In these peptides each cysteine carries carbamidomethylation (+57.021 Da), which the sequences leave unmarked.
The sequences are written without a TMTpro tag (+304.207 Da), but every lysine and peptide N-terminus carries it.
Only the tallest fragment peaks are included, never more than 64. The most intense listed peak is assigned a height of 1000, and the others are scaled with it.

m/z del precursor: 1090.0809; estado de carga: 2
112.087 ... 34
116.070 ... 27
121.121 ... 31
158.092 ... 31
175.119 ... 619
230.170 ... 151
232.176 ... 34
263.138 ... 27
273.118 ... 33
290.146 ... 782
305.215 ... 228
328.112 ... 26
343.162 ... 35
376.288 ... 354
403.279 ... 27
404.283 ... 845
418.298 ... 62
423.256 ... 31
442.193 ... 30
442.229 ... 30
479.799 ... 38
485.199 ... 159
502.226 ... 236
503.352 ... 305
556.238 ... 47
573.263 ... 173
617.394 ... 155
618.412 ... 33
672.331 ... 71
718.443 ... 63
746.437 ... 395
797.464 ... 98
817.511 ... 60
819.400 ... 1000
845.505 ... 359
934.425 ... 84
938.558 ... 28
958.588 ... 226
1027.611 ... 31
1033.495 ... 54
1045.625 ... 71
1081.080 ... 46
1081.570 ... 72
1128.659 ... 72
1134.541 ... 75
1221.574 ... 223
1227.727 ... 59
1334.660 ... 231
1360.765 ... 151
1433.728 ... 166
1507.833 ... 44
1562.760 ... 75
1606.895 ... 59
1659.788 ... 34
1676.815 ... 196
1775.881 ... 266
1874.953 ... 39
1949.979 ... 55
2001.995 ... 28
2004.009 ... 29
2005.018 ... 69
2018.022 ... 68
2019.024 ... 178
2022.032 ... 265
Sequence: VVNEVLSTVDFVAPDDR
Confidence in the match: 99%
Other contenders: none
PTMs: only the fixed ones | Theoretical neutral mass: 2178.1493 Da | Intensity explained: 86% | Bond coverage: 15 of 16 | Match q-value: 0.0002 | Species: Homo sapiens | Neutral mass: 2178.147 Da
Identified fragments: 112.087: imm R-17, 158.092: y1-17, 175.119: y1, 273.118: y2-17, 290.146: y2, 305.215: intact tag, 328.112: internal PDD, 343.162: internal VNE, 376.288: a1, 404.283: b1, 442.229: internal VNEV, 485.199: y4-17, 502.226: y4, 503.352: b2, 556.238: y5-17, 573.263: y5, 617.394: b3, 672.331: y6, 718.443: a4, 746.437: b4, 817.511: a5, 819.400: y7, 845.505: b5, 934.425: y8, 958.588: b6, 1027.611: b7-18, 1033.495: y9, 1045.625: b7, 1081.080: precursor-18^2, 1081.570: precursor-17^2, 1128.659: b8-18, 1134.541: y10, 1221.574: y11, 1227.727: b9-18, 1334.660: y12, 1360.765: b10, 1433.728: y13, 1507.833: b11, 1562.760: y14, 1606.895: b12, 1659.788: y15-17, 1676.815: y15, 1775.881: y16

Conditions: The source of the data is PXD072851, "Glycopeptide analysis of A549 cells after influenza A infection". Host proteins cross-linked to influenza A haemagglutinin were knocked down by siRNA in A549 cells, and the effect on the host proteome and on haemagglutinin glycosylation after infection was measured. Full proteome and glycopeptide-enriched samples were TMT-labelled, pooled and pre-fractionated before LC-MS/MS; these runs are full-proteome fractions of one TMT set. Experimental condition: organism: Homo sapiens; influenza A virus; strain: A549; material: cells; fraction: F14. Digested with trypsin. How were the ions fragmented? By HCD.